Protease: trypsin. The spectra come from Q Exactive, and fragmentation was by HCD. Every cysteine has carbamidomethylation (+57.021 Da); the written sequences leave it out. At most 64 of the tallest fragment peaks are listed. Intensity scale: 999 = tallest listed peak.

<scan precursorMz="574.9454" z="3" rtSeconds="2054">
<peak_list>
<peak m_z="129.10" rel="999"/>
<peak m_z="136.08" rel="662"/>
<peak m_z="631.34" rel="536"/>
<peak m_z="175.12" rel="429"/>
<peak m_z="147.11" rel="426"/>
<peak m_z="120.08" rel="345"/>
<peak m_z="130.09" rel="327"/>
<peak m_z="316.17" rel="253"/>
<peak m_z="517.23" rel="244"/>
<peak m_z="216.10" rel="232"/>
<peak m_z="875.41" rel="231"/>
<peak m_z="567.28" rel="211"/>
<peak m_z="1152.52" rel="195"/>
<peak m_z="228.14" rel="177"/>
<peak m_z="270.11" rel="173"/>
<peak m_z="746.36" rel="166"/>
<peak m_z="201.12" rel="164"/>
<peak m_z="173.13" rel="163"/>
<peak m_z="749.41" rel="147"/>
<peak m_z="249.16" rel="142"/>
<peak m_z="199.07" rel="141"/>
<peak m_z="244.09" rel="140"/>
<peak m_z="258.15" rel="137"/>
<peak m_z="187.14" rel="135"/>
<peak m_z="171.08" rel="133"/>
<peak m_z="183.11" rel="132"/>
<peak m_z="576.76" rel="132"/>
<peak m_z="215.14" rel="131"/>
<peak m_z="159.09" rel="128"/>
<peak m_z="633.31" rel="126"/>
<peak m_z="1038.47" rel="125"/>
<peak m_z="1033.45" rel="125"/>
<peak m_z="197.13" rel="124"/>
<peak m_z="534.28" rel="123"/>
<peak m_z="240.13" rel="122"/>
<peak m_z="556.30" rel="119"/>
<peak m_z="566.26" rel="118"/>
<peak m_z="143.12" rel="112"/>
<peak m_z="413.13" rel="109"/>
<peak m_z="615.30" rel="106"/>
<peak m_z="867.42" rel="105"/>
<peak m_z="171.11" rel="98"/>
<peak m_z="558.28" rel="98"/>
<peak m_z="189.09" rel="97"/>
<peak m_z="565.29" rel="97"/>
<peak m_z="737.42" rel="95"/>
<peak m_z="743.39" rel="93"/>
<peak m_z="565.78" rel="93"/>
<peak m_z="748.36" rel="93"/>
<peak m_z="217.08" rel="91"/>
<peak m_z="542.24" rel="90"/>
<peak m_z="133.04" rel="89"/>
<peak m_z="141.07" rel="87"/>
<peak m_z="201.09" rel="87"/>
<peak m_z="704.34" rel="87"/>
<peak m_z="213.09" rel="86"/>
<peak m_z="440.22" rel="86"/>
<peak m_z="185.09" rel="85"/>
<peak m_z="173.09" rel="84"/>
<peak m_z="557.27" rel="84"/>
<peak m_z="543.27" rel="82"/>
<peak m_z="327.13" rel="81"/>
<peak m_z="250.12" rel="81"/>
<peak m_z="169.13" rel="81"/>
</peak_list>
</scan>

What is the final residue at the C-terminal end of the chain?
It is arginine (R).

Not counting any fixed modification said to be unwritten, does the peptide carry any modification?
Modifications to report: none.

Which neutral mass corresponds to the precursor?
(m/z − 1.00728) × 3 = 1721.814 Da.

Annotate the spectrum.
  133.04 Imm-C(cam)
  136.08 Imm-Y
  175.12 y1
  228.14 b2
  316.17 y5(2+)
  440.22 b4-H2O
  534.28 y4
  576.76 y9(2+)
  631.34 y5
  633.31 y10(2+)
  746.36 y6
  748.36 y12(2+)
  875.41 y7
  1038.47 y8
  1152.52 y9

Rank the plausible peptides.
INETINYEDPCAKR
Match confidence: near certain
Competing matches: none close

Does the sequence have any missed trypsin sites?
The count is 1, after K13.

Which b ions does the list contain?
b2.